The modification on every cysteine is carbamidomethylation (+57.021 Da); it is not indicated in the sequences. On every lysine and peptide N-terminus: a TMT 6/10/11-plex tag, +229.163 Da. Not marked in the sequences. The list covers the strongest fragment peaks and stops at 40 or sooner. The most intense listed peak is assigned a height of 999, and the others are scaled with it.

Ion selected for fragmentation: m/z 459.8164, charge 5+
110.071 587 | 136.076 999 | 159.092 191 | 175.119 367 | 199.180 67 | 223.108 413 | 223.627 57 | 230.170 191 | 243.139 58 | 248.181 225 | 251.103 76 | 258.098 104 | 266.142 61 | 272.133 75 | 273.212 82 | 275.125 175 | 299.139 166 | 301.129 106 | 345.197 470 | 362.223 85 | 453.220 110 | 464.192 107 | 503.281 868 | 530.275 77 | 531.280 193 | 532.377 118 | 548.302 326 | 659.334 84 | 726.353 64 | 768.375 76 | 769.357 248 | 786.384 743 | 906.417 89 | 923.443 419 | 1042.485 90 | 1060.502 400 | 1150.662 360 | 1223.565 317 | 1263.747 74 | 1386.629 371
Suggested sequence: DWQSYYYHHPQDRDR
Probability correct: 99%
Not ruled out: none
PTMs: only the fixed ones
Calculated mass: 2294.0456 Da
Matched intensity: 81%
Protein match: Heterogeneous nuclear ribonucleoprotein U-like protein 2 (HNRNPUL2, Q1KMD3)
Protein positions: 721-735
Measured neutral mass: 2294.046 Da
What each peak is:
175.119: y1
223.627: y3++
786.384: y6
923.443: y7
1060.502: y8
1223.565: y9
1386.629: y10
345.197: b1
531.280: b2
659.334: b3
272.133: y2-H2O
768.375: y6-H2O
769.357: y6-NH3
906.417: y7-NH3
453.220: y7-H2O++
1042.485: y8-H2O
503.281: a2
223.108: internal SY-CO
251.103: internal SY
275.125: internal HH
301.129: internal YH
464.192: internal YYH
110.071: immonium H
136.076: immonium Y
159.092: immonium W
230.170: intact tag

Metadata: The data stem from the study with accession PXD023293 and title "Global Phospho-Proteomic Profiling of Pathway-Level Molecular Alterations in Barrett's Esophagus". The sample analysed here came from Homo sapiens. Sample conditions: material: esophageal biopsy; multiplexed: Barrett's esophagus, paired adjacent normal and non-Barrett's control biopsies. Proteins were digested with trypsin. The instrument was Q Exactive HF-X. Fragment m/z values are singly charged equivalents where a charge could be assigned, and as recorded otherwise.